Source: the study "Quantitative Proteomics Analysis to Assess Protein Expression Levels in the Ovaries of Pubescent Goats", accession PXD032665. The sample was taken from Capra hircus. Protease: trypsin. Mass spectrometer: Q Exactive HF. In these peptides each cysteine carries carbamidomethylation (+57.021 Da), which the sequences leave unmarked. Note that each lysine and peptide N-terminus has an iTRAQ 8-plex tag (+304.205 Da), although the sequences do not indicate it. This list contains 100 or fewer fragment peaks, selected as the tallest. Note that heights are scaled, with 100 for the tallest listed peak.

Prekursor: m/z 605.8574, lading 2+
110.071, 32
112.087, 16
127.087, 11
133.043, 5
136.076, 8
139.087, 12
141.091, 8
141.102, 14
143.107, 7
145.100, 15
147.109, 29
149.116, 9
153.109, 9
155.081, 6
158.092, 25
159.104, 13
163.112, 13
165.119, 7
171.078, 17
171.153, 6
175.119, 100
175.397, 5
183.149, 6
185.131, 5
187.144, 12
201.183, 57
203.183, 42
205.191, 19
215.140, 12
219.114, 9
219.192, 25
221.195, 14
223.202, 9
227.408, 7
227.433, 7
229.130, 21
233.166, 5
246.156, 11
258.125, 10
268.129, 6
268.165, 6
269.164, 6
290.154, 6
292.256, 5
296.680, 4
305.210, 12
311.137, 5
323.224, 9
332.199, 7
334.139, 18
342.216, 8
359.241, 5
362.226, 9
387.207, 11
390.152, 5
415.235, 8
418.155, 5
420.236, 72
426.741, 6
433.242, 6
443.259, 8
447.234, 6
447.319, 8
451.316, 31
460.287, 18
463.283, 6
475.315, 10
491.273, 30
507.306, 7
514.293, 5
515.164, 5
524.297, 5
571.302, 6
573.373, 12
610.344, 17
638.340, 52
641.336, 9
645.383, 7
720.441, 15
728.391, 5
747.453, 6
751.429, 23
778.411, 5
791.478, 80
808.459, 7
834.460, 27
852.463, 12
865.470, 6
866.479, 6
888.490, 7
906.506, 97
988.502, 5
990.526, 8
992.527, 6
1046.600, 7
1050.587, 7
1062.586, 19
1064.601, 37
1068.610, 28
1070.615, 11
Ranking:
1) DAFLTLAR - 0.99
Modifications: only the fixed ones | Elemental formula: C48[13C]7H91N14[15N]O15 | Calculated monoisotopic mass: 1209.7024 Da | Mass error: -1.8 ppm | Matched intensity: 38% | Bonds covered: 7 of 7 | Order taken from the database: none
Ion assignments:
- R-NH3 immonium, 112.087
- y1-NH3, 158.092
- y1, 175.119
- y2-NH3, 229.130
- y2, 246.156
- whole tag, 305.210
- int(AFL), 332.199
- y3-NH3, 342.216
- y3, 359.241
- b1, 420.236
- int(AFLT), 433.242
- y4-NH3, 443.259
- y4, 460.287
- a2, 463.283
- b2, 491.273
- y5, 573.373
- a3, 610.344
- b3, 638.340
- y6, 720.441
- b4, 751.429
- y7, 791.478
- b5-H2O, 834.460
- b5, 852.463